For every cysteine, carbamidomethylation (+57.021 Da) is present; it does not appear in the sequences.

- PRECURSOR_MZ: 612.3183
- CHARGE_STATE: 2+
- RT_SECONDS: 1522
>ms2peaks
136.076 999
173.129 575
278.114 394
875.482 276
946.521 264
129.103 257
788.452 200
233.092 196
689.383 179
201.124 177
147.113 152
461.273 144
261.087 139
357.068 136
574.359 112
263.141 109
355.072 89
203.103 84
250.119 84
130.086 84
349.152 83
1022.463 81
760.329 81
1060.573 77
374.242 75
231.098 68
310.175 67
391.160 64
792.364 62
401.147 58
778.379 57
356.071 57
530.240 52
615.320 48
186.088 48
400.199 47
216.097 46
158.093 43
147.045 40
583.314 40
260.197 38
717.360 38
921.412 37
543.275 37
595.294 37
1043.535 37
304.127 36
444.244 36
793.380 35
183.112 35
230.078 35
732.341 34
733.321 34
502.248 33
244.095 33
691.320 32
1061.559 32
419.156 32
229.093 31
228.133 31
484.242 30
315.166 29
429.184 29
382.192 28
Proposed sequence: YNASVDISNLK [99%]
Modifications: none
Formula: C53H86N14O19
Calculated monoisotopic mass: 1222.6194 Da
Intensity explained: 69%
Bonds covered: 10 of 10
Fragment annotation:
147.113,y1
260.197,y2
374.242,y3
461.273,y4
574.359,y5
689.383,y6
788.452,y7
875.482,y8
946.521,y9
1060.573,y10
278.114,b2
349.152,b3
129.103,y1-H2O
130.086,y1-NH3
444.244,y4-NH3
1043.535,y10-NH3
261.087,b2-NH3
419.156,b4-NH3
250.119,a2
158.093,int(NA-CO)
173.129,int(IS-CO)
183.112,int(IS-H2O)
186.088,int(NA)
201.124,int(IS)
228.133,int(NL)
315.166,int(ISN)
136.076,immonium Y

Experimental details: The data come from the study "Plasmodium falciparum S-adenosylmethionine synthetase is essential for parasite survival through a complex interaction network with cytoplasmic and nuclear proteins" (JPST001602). Sample conditions: organism: Plasmodium falciparum; strain: NF54; extract: streptavidin pull-down of biotinylated proteins; method: nanoLC-MS/MS Orbitrap Exploris 480 DDA positive mode. Proteins were subjected to digestion with trypsin. The peptide ions were fragmented by HCD.